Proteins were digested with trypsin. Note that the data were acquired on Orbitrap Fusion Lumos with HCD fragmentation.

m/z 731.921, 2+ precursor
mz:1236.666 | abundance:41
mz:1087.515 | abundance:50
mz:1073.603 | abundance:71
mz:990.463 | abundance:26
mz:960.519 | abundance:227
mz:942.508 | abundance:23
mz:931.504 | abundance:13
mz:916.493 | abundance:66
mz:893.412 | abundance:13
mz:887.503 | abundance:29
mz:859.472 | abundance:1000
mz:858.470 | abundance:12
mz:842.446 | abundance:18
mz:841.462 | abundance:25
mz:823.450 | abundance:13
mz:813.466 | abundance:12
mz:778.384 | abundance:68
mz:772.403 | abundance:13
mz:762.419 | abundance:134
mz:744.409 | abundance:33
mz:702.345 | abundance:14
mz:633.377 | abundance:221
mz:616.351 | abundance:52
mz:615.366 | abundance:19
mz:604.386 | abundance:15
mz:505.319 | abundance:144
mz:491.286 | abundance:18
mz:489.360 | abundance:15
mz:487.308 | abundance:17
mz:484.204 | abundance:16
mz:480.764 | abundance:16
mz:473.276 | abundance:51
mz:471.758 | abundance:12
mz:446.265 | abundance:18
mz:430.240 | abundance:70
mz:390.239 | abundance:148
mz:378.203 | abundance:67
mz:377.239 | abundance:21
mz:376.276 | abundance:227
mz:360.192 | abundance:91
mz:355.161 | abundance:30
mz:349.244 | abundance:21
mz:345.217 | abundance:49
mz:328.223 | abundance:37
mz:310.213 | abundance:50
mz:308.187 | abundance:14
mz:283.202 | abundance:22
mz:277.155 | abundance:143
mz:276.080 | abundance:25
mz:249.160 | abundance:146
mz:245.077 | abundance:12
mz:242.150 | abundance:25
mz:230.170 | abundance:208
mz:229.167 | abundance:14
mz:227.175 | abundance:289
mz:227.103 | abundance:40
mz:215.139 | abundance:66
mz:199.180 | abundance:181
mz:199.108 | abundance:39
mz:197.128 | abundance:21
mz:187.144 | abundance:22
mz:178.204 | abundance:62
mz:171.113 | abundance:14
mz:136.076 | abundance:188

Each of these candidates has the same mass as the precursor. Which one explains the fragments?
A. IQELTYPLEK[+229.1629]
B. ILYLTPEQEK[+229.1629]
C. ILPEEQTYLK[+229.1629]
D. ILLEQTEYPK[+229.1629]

Option B. Ion types: b and y; matched: 3 for A, 12 for B, 4 for C and 3 for D.

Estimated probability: 99%
Peak labels: 376.276: y1, 505.319: y2, 633.377: y3, 762.419: y4, 859.472: y5, 430.240: y5(2+), 960.519: y6, 480.764: y6(2+), 1073.603: y7, 1236.666: y8, 227.175: b2, 390.239: b3, 487.308: y2-18, 615.366: y3-18, 616.351: y3-17, 744.409: y4-18, 841.462: y5-18, 842.446: y5-17, 942.508: y6-18, 471.758: y6-18(2+), 199.180: a2, 171.113: internal TP-28, 187.144: internal LT-28, 197.128: internal LT-18, 199.108: internal TP, 215.139: internal LT, 227.103: internal PE, 249.160: internal LY-28, 277.155: internal LY, 355.161: internal PEQ, 360.192: internal YLT-18, 378.203: internal YLT, 484.204: internal PEQE, 491.286: internal LYLT, 136.076: imm(Y), 230.170: tag ion